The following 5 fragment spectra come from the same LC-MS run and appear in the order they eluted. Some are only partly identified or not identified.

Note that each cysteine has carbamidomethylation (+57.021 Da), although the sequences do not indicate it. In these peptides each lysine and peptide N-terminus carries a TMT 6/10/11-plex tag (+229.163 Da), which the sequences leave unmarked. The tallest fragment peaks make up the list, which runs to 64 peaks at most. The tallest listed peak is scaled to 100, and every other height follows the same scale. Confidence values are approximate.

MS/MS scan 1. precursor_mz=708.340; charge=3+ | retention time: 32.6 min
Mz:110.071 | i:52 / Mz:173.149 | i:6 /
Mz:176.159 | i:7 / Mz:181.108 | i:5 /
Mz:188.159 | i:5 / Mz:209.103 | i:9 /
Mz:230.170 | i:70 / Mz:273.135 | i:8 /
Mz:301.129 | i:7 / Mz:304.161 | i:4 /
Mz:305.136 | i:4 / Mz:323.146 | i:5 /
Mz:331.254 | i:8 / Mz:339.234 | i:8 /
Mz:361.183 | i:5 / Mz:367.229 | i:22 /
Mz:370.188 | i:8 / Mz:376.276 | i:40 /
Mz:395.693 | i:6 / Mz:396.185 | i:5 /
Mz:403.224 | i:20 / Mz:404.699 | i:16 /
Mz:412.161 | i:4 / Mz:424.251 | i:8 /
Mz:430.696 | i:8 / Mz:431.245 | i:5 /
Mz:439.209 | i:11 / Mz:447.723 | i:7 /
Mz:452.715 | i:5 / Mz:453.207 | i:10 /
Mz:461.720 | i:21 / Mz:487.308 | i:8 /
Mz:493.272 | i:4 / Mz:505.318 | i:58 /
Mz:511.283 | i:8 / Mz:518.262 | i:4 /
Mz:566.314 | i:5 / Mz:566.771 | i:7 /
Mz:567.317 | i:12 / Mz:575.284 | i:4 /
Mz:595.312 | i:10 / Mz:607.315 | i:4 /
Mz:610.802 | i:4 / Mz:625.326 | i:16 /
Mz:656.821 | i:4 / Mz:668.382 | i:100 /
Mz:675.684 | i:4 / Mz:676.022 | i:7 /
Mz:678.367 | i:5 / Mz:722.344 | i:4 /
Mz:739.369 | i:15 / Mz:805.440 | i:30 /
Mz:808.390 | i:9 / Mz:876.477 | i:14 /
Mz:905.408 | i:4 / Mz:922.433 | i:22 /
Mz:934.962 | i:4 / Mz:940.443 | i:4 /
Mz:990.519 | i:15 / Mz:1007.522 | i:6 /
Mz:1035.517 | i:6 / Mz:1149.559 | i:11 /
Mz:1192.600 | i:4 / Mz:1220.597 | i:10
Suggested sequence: HGSNNS[Phospho]NINAHYEK
Probability: 99%
Molecular formula: C81[13C]8H138N25[15N]2O31P; Order not shown by the fragments: S6-I8
Identified fragments:
110.071	H immonium
181.108	int AH-CO
209.103	int AH
230.170	cleaved tag
273.135	int HY-CO
301.129	int HY
304.161	b(4)-H2O(2+)
323.146	int NAH
339.234	a(1)
361.183	b(5)-H2O(2+)
367.229	b(1)
370.188	b(5)(2+)
376.276	y(1)
403.224	y(4)(2+)
404.699	b(6)-H3PO4(2+)
424.251	b(2)
461.720	b(7)-H3PO4(2+)
487.308	y(2)-H2O
493.272	b(3)-H2O
505.318	y(2)
511.283	b(3)
518.262	b(8)-H3PO4(2+)
575.284	b(9)-H3PO4(2+)
607.315	b(4)-H2O
610.802	b(10)-H3PO4(2+)
625.326	b(4)
668.382	y(3)
675.684	precursor-H3PO4(3+)
676.022	precursor-H3PO4(3+) isotope
722.344	b(5)-NH3
739.369	b(5)
805.440	y(4)
808.390	b(6)-H3PO4
876.477	y(5)
922.433	b(7)-H3PO4
990.519	y(6)
1035.517	b(8)-H3PO4
1149.559	b(9)-H3PO4
1220.597	b(10)-H3PO4

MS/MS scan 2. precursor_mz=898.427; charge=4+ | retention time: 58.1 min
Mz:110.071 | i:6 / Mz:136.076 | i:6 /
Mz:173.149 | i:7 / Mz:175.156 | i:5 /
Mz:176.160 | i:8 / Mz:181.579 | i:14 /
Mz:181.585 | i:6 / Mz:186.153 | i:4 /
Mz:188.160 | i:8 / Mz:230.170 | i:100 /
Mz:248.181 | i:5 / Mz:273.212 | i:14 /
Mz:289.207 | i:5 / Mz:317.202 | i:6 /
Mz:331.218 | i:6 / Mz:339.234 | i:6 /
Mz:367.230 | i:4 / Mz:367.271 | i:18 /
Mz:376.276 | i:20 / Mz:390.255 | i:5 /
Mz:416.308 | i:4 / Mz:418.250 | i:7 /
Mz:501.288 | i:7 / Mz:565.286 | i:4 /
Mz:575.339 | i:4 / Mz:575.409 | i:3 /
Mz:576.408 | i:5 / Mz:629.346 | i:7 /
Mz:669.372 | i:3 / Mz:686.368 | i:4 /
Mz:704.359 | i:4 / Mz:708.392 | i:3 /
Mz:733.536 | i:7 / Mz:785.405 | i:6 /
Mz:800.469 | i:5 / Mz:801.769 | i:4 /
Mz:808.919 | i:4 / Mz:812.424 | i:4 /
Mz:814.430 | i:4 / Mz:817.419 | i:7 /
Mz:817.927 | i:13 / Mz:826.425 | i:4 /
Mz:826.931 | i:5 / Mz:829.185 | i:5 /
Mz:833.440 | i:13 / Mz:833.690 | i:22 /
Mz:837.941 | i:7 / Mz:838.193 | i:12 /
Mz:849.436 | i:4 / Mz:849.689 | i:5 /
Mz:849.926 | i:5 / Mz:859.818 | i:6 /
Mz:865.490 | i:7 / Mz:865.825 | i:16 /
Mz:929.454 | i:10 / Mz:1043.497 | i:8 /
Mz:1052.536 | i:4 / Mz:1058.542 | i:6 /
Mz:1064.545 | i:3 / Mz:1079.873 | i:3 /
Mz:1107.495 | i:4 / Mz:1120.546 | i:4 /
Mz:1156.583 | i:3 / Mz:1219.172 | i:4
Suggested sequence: STM[Oxidation]QGQDNIQINSERATGS[Phospho]S[Phospho]MTDKK
Probability: 25%
Other candidates: STM[Oxidation]QGQDNIQINS[Phospho]ERATGSS[Phospho]MTDKK [20%]; STM[Oxidation]QGQDNIQINSERAT[Phospho]GSS[Phospho]MTDKK [15%]; STM[Oxidation]QGQDNIQINSERATGS[Phospho]SMT[Phospho]DKK [10%]
These differ only in where the modification sits.
Identified fragments under the best match:
230.170	cleaved tag
289.207	a(1)
317.202	b(1)
367.271	y(2)(2+)
376.276	y(1)
390.255	a(2)
418.250	b(2)
501.288	b(3)-CH4SO
565.286	b(3)
575.339	y(6)-H3PO4(2+)
629.346	b(4)-CH4SO
686.368	b(5)-CH4SO
733.536	y(2)
814.430	b(6)-CH4SO
929.454	b(7)-CH4SO
1043.497	b(8)-CH4SO
1107.495	b(8)
1156.583	b(9)-CH4SO

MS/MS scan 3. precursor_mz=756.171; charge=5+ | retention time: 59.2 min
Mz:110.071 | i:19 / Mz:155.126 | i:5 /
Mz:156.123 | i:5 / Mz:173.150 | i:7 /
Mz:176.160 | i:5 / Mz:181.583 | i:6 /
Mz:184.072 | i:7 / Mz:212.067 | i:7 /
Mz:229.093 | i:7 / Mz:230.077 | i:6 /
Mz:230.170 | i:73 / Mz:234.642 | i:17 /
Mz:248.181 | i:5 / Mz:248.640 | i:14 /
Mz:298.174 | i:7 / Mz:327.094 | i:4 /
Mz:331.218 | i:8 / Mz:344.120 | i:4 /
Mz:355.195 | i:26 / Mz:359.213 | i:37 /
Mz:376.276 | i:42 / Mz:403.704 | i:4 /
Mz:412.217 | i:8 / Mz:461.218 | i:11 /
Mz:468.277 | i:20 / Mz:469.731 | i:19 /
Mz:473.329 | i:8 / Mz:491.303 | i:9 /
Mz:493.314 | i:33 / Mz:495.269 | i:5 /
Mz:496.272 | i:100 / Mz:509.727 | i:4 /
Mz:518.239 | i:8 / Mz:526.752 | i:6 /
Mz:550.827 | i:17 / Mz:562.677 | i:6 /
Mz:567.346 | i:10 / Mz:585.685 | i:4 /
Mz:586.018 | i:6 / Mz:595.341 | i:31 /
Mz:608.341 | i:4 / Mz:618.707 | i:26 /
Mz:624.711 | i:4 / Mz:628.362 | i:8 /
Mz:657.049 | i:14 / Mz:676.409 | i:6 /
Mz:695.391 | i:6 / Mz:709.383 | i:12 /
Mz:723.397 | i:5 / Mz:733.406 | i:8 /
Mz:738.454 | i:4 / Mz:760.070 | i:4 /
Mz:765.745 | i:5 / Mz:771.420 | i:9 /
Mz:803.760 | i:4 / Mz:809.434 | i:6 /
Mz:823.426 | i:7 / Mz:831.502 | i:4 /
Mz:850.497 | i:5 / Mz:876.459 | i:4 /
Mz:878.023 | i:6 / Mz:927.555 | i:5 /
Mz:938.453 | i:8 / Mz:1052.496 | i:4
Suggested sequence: EHVNNDNSNNNNDDVS[Phospho]LKDDKHDK
Probability: 98%
Molecular formula: C141[13C]16H251N42[15N]4O59P; Order not shown by the fragments: S8-S16, L17-K18
Identified fragments:
110.071	H immonium
229.093	int NN
230.077	int ND
230.170	cleaved tag
248.640	b(2)(2+)
298.174	b(3)(2+)
331.218	a(1)
344.120	int NND
355.195	b(4)(2+)
359.213	b(1)
376.276	y(1)
403.704	b(5)-NH3(2+)
412.217	b(5)(2+)
461.218	b(6)-NH3(2+)
468.277	a(2)
469.731	b(6)(2+)
491.303	y(2)
493.314	y(4)(2+)
496.272	b(2)
518.239	b(7)-NH3(2+)
526.752	b(7)(2+)
550.827	y(5)(2+)
562.677	y(8)(3+)
567.346	a(3)
595.341	b(3)
608.341	y(6)(2+)
628.362	y(3)
709.383	b(4)
823.426	b(5)
878.023	y(9)-H3PO4(2+)
927.555	y(10)-H3PO4(2+)
938.453	b(6)
1052.496	b(7)

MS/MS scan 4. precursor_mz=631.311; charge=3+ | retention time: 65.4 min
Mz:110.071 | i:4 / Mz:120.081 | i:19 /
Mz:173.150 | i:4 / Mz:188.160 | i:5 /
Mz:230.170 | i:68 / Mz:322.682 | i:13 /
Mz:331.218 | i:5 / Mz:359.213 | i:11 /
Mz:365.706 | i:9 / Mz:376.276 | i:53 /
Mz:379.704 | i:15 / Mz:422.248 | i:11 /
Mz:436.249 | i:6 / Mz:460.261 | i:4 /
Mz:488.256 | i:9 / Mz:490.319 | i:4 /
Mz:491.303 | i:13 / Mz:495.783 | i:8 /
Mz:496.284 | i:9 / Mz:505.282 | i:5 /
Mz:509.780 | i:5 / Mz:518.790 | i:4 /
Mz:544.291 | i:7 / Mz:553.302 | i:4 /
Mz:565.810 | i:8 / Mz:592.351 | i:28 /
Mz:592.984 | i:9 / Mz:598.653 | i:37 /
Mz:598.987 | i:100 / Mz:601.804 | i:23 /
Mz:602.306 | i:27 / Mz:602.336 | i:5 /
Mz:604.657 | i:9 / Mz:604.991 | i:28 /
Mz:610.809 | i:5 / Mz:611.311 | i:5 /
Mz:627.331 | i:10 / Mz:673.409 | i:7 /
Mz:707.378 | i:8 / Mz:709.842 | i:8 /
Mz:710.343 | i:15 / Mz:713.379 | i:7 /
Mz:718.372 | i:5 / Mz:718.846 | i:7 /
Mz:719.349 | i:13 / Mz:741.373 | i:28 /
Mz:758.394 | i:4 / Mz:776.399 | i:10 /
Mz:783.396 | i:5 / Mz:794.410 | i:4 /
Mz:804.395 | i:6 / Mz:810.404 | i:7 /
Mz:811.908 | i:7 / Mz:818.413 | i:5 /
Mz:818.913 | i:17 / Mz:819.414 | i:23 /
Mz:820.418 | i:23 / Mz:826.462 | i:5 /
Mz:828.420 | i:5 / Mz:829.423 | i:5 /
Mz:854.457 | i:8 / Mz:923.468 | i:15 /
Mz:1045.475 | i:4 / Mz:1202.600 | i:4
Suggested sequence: EERNIFS[Phospho]DTDK
Probability: 99%
Molecular formula: C72[13C]8H129N18[15N]2O30P; Order not shown by the fragments: none
Identified fragments:
120.081	F immonium
230.170	cleaved tag
322.682	b(3)(2+)
331.218	a(1)
359.213	b(1)
376.276	y(1)
379.704	b(4)(2+)
436.249	b(5)(2+)
460.261	a(2)
488.256	b(2)
491.303	y(2)
509.780	b(6)(2+)
544.291	b(7)-H3PO4(2+)
592.351	y(3)
598.653	precursor-H3PO4(3+)
601.804	b(8)-H3PO4(2+)
602.306	b(8)-H3PO4(2+) isotope
627.331	b(3)-NH3
707.378	y(4)
709.842	b(10)-H3PO4(2+)
718.372	y(10)-H3PO4(2+)
741.373	b(4)-NH3
758.394	b(4)
776.399	y(5)-H3PO4
854.457	b(5)-NH3
923.468	y(6)-H3PO4
1202.600	b(8)-H3PO4

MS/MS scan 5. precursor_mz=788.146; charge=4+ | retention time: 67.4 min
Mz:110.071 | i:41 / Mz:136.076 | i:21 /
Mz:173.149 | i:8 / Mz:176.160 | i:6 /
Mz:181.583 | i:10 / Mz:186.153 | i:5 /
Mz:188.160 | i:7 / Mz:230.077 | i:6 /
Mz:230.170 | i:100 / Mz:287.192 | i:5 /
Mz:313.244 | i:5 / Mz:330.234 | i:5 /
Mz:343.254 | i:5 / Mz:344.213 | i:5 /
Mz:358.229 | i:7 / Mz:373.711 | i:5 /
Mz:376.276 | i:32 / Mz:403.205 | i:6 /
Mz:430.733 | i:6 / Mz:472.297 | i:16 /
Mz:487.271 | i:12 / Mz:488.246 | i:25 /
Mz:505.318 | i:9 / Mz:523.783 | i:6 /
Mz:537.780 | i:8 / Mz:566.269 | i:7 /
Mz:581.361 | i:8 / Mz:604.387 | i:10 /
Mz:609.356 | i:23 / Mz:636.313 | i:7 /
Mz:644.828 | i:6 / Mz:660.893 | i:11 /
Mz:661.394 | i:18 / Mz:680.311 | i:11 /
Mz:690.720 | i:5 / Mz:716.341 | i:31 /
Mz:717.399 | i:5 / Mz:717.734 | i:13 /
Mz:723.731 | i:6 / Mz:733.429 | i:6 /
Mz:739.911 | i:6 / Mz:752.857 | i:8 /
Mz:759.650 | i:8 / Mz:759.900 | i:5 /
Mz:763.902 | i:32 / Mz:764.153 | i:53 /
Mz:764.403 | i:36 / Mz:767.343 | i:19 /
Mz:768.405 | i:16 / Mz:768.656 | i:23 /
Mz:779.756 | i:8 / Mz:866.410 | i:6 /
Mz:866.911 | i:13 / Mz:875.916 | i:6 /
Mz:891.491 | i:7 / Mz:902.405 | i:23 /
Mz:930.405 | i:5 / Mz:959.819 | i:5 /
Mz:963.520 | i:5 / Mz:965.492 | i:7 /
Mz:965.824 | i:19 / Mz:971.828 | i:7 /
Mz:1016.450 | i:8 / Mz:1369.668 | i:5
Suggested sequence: GAEGGDADNVRYS[Phospho]IDKTEEVEK
Probability: 80%
Other candidates: GAEGGDADNVRY[Phospho]SIDKTEEVEK [20%]
These differ only in where the modification sits.
Identified fragments under the best match:
136.076	Y immonium
230.077	int GGD
230.170	cleaved tag
287.192	b(1)
330.234	a(2)
358.229	b(2)
376.276	y(1)
487.271	b(3)
505.318	y(2)
604.387	y(3)
636.313	b(11)(2+)
660.893	y(7)(2+)
716.341	b(6)
717.399	int KTEE
733.429	y(4)
866.410	b(15)-H3PO4(2+)
902.405	b(8)
963.520	y(6)
1016.450	b(9)

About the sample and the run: Sampled organism(s): Plasmodium falciparum 3D7. Sample details: strain: 3D7 DiCre PP7-HA:loxP; material: schizonts (saponin-lysed parasite pellet); medium: RPMI 1640 with Albumax II in human erythrocytes; extract: SMOAC phosphopeptide enrichment, basic reversed-phase fractionation; tmt channels: vehicle (DMSO) vs rapamycin-induced PP7 disruption, 5 each; fraction: fraction 4. The digestion used trypsin. Mass spectrometer Orbitrap Eclipse, fragmentation HCD.